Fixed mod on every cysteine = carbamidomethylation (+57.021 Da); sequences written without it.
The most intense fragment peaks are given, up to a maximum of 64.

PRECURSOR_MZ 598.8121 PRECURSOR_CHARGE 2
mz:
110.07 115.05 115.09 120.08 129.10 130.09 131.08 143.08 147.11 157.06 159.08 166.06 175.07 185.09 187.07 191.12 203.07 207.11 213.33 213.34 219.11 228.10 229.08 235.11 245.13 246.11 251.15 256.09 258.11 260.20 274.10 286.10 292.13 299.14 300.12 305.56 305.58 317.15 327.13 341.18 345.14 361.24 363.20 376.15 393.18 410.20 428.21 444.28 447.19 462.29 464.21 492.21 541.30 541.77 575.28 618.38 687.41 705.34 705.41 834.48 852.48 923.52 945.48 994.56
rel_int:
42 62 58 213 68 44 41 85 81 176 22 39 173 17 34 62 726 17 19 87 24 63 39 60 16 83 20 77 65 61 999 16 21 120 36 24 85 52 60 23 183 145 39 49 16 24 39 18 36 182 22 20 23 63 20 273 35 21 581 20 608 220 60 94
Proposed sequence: SDAAFSGVTTLK
Confidence in the match: 99%
Molecular formula: C52H85N13O19
Monoisotopic mass: 1195.6085 Da
Precursor error: +1.0 ppm
Intensity explained: 81%
Bond coverage: 9 of 11
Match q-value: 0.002
Protein match: Chondroadherin (Chad, O55226)
Position in protein: 259-270
Precursor neutral mass: 1195.610 Da
Cleavage: one end was not made by the enzyme
Residues whose order the peaks leave open: S1-D2, G7-V8
Assignments: internal AA-CO at 115.09, Imm-F at 120.08, y1-H2O at 129.10, y1-NH3 at 130.09, internal AA at 143.08, y1 at 147.11, internal DA-CO at 159.08, a2 at 175.07, internal DA at 187.07, internal AF-CO at 191.12, b2 at 203.07, internal FS-CO at 207.11, internal AF at 219.11, internal FS at 235.11, a3 at 246.11, b3-H2O at 256.09, internal DAA at 258.11, y2 at 260.20, b3 at 274.10, internal FSG at 292.13, a4 at 317.15, b4-H2O at 327.13, b4 at 345.14, y3 at 361.24, y4-H2O at 444.28, y4 at 462.29, a5 at 464.21, b5 at 492.21, y6 at 618.38, y7-H2O at 687.41, y7 at 705.41, y8-H2O at 834.48, y8 at 852.48, y9 at 923.52, y10 at 994.56

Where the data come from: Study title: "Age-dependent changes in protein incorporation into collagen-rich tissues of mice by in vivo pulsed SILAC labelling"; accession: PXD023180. Organism(s): Mus musculus. Bone/cartilage: DTT/IAA, 4 M GuHCl, trypsin; plasma and cryomilled skin: urea/SDS extraction, methanol/chloroform precipitation, trypsin; C18 SPE. Nano-LC (50 cm EASY-Spray, 60 min gradient) on Orbitrap Fusion Lumos or Q Exactive HF. Sample conditions: treatment: pulsed SILAC heavy lysine diet. The digestion used trypsin. Fragmented by HCD.